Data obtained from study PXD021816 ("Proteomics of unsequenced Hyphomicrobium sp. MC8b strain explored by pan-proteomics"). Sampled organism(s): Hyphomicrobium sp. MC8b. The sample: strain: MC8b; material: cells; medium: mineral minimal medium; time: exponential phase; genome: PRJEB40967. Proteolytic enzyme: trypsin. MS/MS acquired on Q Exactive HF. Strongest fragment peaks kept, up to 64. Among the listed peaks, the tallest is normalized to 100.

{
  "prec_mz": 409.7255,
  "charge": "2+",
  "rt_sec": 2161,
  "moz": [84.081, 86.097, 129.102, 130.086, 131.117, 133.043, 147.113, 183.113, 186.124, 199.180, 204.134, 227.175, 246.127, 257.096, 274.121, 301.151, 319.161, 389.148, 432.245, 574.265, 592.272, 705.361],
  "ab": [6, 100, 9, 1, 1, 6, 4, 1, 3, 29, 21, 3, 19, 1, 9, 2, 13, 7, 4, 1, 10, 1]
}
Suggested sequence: LIC(+57.02)LDGK, high, 99%
PTMs: carbamidomethylation on C3 | Chemical formula: C35H63N9O11S | Calculated mass: 817.4368 Da | Error: -0.4 ppm | Share of listed intensity explained: 99% | Cleavages seen: 6 of 6 | Order not fixed by the main ion series: none
What each peak is: 84.081 -> Imm-K-NH3, 86.097 -> Imm-L/I, 129.102 -> y(1)-H2O, 130.086 -> y(1)-NH3, 133.043 -> Imm-C(cam), 147.113 -> y(1), 186.124 -> y(2)-H2O, 199.180 -> a(2), 204.134 -> y(2), 227.175 -> b(2), 246.127 -> IC(+57.02)-CO internal, 274.121 -> IC(+57.02) internal, 301.151 -> y(3)-H2O, 319.161 -> y(3), 389.148 -> C(+57.02)LD internal, 432.245 -> y(4), 574.265 -> y(5)-H2O, 592.272 -> y(5), 705.361 -> y(6)